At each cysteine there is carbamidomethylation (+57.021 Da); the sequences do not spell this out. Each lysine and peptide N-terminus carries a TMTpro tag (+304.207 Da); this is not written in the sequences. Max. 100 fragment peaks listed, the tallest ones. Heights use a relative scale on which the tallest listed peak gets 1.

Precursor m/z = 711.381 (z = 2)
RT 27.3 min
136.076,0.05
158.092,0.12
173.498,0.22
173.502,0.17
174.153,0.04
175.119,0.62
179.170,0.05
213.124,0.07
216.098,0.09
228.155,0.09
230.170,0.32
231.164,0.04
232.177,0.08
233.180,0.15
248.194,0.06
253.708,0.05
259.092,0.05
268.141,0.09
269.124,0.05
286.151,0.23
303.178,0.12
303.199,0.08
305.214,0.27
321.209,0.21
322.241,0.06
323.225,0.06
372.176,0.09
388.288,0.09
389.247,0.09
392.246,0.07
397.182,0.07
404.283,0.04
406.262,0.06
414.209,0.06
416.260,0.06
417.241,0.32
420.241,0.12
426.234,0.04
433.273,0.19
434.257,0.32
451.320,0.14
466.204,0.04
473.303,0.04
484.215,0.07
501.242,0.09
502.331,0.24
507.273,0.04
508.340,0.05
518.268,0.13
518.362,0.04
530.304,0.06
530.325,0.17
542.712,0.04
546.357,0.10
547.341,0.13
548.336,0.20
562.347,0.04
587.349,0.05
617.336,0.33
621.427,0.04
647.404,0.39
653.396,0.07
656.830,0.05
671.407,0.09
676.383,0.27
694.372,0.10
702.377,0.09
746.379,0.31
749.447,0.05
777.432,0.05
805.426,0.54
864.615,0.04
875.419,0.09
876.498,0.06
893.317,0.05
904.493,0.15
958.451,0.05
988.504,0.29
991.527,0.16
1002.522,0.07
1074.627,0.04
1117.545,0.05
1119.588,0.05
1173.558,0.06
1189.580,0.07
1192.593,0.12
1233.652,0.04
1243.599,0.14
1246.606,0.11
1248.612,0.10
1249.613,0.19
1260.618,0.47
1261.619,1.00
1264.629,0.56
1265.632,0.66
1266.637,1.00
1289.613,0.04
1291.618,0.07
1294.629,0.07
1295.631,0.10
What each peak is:
175.119,y1 +R
303.178,y2 +Q
518.268,y4 +SQ
617.336,y5 +V
746.379,y6 +E
875.419,y7 +E
988.504,y8 +L
434.257,b1 +E
547.341,b2 +L
676.383,b3 +E
805.426,b4 +E
904.493,b5 +V
991.527,b6 +S
1119.588,b7 +Q
158.092,y1-NH3
286.151,y2-NH3
414.209,y3-NH3
501.242,y4-NH3
406.262,a1
777.432,a4
876.498,a5
702.377,precursor-H2O++
372.176,internal LEE
305.214,cleaved tag
Peptide: ELEEVSQQR (very high)
Formula: C53[13C]7H101N15[15N]2O22 | Theoretical neutral mass: 1420.7483 Da | Matched intensity: 31% | Bond coverage: 8 of 8 | Measured neutral mass: 1420.747 Da | Order not shown by the fragments: none

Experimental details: Material from Rattus norvegicus was analysed. Recorded for this sample: material: whole brain. Digestion enzyme: trypsin. The mass spectrometer used was Orbitrap Fusion, with HCD as the fragmentation method.